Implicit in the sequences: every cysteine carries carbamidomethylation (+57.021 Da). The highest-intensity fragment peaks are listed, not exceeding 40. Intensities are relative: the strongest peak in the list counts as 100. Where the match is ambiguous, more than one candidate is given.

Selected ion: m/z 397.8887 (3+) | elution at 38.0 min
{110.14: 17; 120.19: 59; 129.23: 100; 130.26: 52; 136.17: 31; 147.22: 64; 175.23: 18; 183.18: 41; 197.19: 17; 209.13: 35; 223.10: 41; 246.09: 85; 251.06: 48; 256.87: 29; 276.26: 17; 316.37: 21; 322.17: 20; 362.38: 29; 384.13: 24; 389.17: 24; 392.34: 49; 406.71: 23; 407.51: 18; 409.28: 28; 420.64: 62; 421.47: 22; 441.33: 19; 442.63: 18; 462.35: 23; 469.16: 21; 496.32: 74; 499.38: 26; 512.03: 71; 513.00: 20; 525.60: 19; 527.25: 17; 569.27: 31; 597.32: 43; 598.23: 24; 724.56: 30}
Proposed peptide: LAHFAGVSYVK
Confidence: 99%
Also possible: nothing close
Modified residues: none
Chemical formula: C57H86N14O14
Calculated mass: 1190.6448 Da
Cleavages seen: 7 of 10
Precursor neutral mass: 1190.644 Da
Fragment assignments: 147.22 = y1, 246.09 = y2, 409.28 = y3, 496.32 = y4, 362.38 = y7^2, 322.17 = b3, 469.16 = b4, 597.32 = b6, 129.23 = y1-18, 441.33 = a4, 110.14 = immonium H, 120.19 = immonium F, 136.17 = immonium Y

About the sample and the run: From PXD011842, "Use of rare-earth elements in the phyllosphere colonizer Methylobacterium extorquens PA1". Sample organism: Methylorubrum extorquens PA1. The sample: strain: PA1; material: bacterial cells. The peptides result from digestion with trypsin. Fragmentation: HCD; instrument: Orbitrap Fusion. The fragment scans are low resolution (about ±0.5 m/z).